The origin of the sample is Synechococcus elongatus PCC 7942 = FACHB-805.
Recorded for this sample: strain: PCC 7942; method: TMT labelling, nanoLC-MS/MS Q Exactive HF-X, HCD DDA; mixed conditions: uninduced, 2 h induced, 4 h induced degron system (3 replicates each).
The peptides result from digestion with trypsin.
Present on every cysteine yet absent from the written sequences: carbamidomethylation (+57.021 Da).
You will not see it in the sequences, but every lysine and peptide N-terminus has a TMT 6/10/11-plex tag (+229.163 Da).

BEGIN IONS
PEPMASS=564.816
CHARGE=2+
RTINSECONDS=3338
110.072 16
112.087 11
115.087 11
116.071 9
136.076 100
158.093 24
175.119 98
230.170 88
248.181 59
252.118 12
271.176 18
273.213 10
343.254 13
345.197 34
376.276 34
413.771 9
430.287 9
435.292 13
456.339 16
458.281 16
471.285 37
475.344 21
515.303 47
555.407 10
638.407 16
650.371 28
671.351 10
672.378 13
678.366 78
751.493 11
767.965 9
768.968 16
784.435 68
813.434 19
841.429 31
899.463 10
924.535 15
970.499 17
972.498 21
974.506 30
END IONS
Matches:
  DIGYYLR (0.99)
Modifications: only the fixed ones
Molecular formula: C50[13C]4H82N11[15N]O14
Theoretical neutral mass: 1127.6178 Da
Intensity explained: 61%
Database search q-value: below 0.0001
Residues whose order the peaks leave open: none
Fragment assignments: 175.119 y(1); 671.351 y(5); 784.435 y(6); 345.197 b(1); 458.281 b(2); 515.303 b(3); 678.366 b(4); 841.429 b(5); 158.093 y(1)-NH3; 271.176 y(2)-NH3; 430.287 a(2); 650.371 a(4); 813.434 a(5); 112.087 imm(R-NH3); 136.076 imm(Y); 230.170 cleaved tag